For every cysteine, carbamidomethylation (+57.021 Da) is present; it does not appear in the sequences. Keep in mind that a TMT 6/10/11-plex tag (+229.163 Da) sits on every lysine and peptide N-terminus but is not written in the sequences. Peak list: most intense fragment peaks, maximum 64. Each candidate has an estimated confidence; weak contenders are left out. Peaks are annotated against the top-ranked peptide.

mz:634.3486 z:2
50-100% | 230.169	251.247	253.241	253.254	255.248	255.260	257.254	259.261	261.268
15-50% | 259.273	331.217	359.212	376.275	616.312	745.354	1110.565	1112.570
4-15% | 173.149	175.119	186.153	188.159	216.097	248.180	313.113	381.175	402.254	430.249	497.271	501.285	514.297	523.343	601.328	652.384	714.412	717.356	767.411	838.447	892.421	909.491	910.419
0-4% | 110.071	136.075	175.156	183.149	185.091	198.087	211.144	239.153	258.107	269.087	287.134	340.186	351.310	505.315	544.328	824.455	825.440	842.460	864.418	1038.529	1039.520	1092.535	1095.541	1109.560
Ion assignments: tag ion = 230.169; b4 = 616.312; b1 = 359.212; y1 = 376.275; a1 = 331.217; b5 = 745.354; b2 = 430.249; y2 = 523.343; y3 = 652.384; y4 = 767.411; b3 = 501.285; y5 = 838.447; b6 = 892.421; a5 = 717.356; y6 = 909.491; a2 = 402.254
Proposed sequence: EAADEFK
Reliability: 99%
Other possibilities: -
Modified residues: only the fixed ones
Calculated mass: 1266.6862 Da
Precursor error: -2.8 ppm
Matched intensity: 25%
Protein match: Translationally-controlled tumor protein homolog (TCTP, G9G141)
Protein positions: 108-114
Neutral mass: 1266.683 Da
Residues whose order the peaks leave open: none

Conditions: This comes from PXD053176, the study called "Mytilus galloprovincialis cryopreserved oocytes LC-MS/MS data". Taxon: Mytilus galloprovincialis. Recorded for this sample: material: oocytes; multiplexed conditions: seawater control, DMSO 1.5 M, ethylene glycol 1.5 M, each cryoprotectant with flash freezing or monitored slow freezing; fraction: 1. The digesting enzyme was trypsin. Acquired on LTQ Orbitrap Elite.